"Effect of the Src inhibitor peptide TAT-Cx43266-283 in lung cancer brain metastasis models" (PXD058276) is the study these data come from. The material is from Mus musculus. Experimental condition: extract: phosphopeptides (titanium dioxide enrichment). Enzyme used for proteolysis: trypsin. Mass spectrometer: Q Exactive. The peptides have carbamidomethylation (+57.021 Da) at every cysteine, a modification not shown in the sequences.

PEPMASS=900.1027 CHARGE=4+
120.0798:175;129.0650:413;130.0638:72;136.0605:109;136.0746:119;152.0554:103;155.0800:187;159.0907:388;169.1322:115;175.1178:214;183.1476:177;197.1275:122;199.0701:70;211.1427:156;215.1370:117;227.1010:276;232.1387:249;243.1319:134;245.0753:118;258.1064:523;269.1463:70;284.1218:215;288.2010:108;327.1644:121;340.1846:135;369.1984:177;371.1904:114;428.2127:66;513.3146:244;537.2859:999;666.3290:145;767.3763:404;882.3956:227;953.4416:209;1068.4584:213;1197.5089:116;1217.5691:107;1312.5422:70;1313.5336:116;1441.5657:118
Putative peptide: GAELGPEPLELS(ph)DS(ph)GDDAGWEDEDADTEPAHGR [confident, 99%]
Modifications: phosphorylation on S12 and phosphorylation on S14; Formula: C142H211N39O67P2; Calculated mass: 3596.3778 Da; Matched intensity: 80%; Bonds covered: 16 of 32; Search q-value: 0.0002; Source protein: Protein arginine N-methyltransferase 3 (Prmt3, Q922H1); Neutral mass: 3596.382 Da
Annotation: b2 at 129.0650; internal GP at 155.0800; immonium W at 159.0907; y1 at 175.1178; internal PL-CO at 183.1476; internal PL at 211.1427; internal EL-CO at 215.1370; internal PE at 227.1010; y2 at 232.1387; internal EL at 243.1319; internal ED at 245.0753; b3 at 258.1064; y5 2+ at 269.1463; internal GPE at 284.1218; internal EPL at 340.1846; y3 at 369.1984; b4 at 371.1904; b5 at 428.2127; y5 at 537.2859; y6 at 666.3290; y7 at 767.3763; y8 at 882.3956; y9 at 953.4416; y10 at 1068.4584; y11 at 1197.5089; y12 at 1312.5422; y13 at 1441.5657